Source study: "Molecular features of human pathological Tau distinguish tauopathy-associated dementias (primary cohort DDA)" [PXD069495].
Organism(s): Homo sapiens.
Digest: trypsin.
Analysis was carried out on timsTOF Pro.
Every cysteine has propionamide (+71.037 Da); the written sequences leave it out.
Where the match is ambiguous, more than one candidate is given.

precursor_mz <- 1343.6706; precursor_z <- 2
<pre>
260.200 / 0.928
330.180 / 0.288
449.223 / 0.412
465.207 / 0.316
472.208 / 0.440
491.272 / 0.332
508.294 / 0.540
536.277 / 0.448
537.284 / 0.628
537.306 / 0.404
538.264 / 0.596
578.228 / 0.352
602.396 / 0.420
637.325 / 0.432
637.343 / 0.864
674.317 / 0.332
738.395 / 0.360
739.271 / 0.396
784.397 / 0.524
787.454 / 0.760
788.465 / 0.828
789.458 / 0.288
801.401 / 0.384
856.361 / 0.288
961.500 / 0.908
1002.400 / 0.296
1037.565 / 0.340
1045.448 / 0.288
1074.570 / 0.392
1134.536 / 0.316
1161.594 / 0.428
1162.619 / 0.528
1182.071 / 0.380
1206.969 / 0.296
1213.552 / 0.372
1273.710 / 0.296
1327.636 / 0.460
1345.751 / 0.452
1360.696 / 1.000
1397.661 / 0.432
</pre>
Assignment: AFAFVTFADDQIAQSLCGEDLIIK
Assignment confidence: probable, 90%
PTMs: only the fixed ones | Elemental formula: C122H188N28O38S | Mass error: -3.5 ppm | Explained intensity: 35% | Bonds covered: 10 of 23 | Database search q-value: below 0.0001 | Source protein: TAR DNA-binding protein 43 (TARDBP, Q13148) | Organism: Homo sapiens | Precursor neutral mass: 2685.327 Da
Fragment assignments:
260.20  y2
536.28  b5
637.34  b6
784.40  b7
787.45  y7
961.50  y8
1074.57  y9
1213.55  b11
1360.70  y12
1397.66  b13